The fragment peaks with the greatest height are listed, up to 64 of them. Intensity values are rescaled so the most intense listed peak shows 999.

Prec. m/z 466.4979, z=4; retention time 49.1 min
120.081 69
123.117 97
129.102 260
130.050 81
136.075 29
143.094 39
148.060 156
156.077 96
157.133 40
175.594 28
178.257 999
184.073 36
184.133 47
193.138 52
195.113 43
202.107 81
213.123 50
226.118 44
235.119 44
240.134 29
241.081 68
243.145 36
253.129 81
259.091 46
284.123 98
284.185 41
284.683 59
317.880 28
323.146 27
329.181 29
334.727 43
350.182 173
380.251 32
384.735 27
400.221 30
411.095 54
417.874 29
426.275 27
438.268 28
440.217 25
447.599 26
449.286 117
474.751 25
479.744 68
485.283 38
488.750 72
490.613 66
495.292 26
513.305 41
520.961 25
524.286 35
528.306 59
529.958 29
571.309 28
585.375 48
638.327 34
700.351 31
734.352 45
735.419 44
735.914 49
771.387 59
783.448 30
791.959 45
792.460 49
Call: KNPKFMETVAEKALQE
Probability: 0.90
Modifications: none; Monoisotopic mass: 1861.9608 Da; Precursor mass error: +0.9 ppm
Assigned peaks: y1+ 148.060; y1-H2O+ 130.050; b8++ 488.750; F immonium 120.081; b8-H2O++ 479.744; y7-NH3+ 771.387; y2-NH3+ 259.091; int. PKFMET 734.352; b2-NH3+ 226.118; b2+ 243.145; b11++ 638.327; y6-NH3+ 700.351; int. AEKA 400.221; int. AEK 329.181; b14+++ 529.958; y5-NH3+ 571.309

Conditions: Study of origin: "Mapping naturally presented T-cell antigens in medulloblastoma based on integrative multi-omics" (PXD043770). Taxonomy: Homo sapiens. Measurement was carried out with no protease digestion. Setup: Orbitrap Fusion Lumos, HCD.